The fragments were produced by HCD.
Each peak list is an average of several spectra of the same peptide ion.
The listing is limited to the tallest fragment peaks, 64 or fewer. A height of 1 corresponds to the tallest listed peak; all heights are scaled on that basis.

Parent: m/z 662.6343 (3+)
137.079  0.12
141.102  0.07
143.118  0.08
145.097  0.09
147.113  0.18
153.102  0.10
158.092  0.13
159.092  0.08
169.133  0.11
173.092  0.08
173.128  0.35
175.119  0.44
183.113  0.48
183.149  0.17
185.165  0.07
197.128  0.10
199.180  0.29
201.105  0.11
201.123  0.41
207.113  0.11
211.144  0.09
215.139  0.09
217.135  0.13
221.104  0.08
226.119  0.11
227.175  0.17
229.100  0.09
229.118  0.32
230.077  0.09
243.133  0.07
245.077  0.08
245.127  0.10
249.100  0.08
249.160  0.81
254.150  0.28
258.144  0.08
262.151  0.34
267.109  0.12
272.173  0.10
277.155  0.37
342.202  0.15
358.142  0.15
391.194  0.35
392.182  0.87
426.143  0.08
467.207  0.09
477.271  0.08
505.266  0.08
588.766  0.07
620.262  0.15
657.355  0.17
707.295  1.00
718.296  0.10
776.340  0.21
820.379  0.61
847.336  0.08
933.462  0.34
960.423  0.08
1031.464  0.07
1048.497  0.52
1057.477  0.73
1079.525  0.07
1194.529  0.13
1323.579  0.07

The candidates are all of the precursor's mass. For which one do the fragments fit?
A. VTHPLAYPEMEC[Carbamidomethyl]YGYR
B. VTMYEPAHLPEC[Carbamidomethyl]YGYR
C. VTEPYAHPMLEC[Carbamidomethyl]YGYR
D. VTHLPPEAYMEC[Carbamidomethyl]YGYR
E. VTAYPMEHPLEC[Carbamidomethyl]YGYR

(E)
Matched b and y ion counts: 5 for A, 6 for B, 5 for C, 4 for D and 9 for E.

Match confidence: very strong
Interpreted peaks: 1057.477 -> y8+; 183.113 -> b2-H2O+; 175.119 -> y1+; 201.123 -> b2+; 173.128 -> a2+; 254.150 -> b3-H2O+; 776.340 -> y12++; 358.142 -> int(PME); 1194.529 -> y9+; 158.092 -> y1-NH3+; 718.296 -> y5+; 960.423 -> y7+; 847.336 -> y6+; 588.766 -> y9-H2O++; 1323.579 -> y10+